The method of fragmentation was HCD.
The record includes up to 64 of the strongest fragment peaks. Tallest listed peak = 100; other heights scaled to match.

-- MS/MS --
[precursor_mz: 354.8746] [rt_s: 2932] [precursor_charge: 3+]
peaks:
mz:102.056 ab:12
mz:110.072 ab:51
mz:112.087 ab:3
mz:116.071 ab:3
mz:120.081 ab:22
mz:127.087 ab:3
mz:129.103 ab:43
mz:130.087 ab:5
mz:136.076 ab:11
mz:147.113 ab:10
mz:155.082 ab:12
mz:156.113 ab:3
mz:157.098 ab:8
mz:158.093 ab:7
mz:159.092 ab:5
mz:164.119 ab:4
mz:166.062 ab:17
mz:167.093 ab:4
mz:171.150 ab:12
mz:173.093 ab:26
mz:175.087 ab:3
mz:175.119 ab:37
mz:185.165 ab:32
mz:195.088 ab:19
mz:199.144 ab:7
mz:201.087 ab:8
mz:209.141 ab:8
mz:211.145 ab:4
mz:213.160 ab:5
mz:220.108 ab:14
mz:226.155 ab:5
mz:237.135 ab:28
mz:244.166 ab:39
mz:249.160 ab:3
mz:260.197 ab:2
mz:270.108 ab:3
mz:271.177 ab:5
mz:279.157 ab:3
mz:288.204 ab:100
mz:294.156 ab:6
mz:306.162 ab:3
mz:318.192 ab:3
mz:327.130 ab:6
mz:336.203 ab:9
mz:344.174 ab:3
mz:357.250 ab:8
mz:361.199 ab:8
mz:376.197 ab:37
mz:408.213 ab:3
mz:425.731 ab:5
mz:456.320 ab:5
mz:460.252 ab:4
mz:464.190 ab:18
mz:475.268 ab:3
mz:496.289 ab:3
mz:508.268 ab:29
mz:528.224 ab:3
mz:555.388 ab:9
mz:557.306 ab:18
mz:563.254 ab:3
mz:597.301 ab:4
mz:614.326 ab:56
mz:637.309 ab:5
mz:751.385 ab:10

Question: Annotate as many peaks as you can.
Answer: 175.119 -> y1, 288.204 -> y2, 460.252 -> y4, 557.306 -> y5, 279.157 -> y5(2+), 614.326 -> y6, 751.385 -> y7, 376.197 -> y7(2+), 425.731 -> y8(2+), 475.268 -> y9(2+), 213.160 -> b2, 158.093 -> y1-NH3, 271.177 -> y2-NH3, 597.301 -> y6-NH3, 185.165 -> a2, 127.087 -> internal GP-CO, 155.082 -> internal GP, 167.093 -> internal HG-CO, 171.150 -> internal VV-CO, 195.088 -> internal HG, 199.144 -> internal VV, 209.141 -> internal VH-CO, 237.135 -> internal VH, 270.108 -> internal PGD, 294.156 -> internal VHG, 327.130 -> internal GPGD, 336.203 -> internal VVH, 110.072 -> imm. H, 112.087 -> imm. R-NH3

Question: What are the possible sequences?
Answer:
#1 LVVHGPGDLR	secure

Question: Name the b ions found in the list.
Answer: b2.